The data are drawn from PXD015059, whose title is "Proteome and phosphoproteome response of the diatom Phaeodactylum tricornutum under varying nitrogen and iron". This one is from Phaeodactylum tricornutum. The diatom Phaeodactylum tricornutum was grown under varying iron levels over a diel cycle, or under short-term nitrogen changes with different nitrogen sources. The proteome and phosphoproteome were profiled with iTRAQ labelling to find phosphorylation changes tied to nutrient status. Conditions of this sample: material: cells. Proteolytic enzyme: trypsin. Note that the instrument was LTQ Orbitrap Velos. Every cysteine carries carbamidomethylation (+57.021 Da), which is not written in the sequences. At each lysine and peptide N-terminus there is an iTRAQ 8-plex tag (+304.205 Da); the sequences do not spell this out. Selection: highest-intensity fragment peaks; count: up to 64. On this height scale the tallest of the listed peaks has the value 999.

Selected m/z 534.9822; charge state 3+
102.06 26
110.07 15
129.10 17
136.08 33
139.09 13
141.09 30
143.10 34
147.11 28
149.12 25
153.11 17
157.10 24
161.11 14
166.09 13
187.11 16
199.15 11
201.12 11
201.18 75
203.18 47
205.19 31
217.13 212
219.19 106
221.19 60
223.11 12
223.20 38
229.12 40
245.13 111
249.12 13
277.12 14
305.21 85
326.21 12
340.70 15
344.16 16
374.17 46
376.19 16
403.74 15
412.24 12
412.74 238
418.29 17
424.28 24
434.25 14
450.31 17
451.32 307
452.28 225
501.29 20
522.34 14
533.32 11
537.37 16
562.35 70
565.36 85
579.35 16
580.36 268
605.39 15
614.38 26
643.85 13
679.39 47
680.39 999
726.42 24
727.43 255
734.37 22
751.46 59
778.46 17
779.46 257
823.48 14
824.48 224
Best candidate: FLDVPFEK
Assignment confidence: 0.99
Mods: only the fixed ones | Elemental formula: C63[13C]14H119N15[15N]2O19 | Precursor mass error: -1.9 ppm | Intensity explained: 78% | Backbone bonds with an ion: 7 of 7 | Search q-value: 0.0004 | From protein: Helicase-associated domain-containing protein (PHATRDRAFT_44894, B7FW16) | Location: 727-734 | Precursor neutral mass: 1601.925 Da
Identified fragments:
- immonium E, 102.06
- int. LD-CO, 201.12
- int. PF-CO, 217.13
- int. LD, 229.12
- int. PF, 245.13
- int. FE-CO, 249.12
- int. FE, 277.12
- cleaved tag, 305.21
- int. PFE, 374.17
- y4-H2O(2+), 403.74
- y4(2+), 412.74
- a1, 424.28
- y1, 451.32
- b1, 452.28
- a2, 537.37
- y2-H2O, 562.35
- b2, 565.36
- y2, 580.36
- b3, 680.39
- y3, 727.43
- a4, 751.46
- b4, 779.46
- y4, 824.48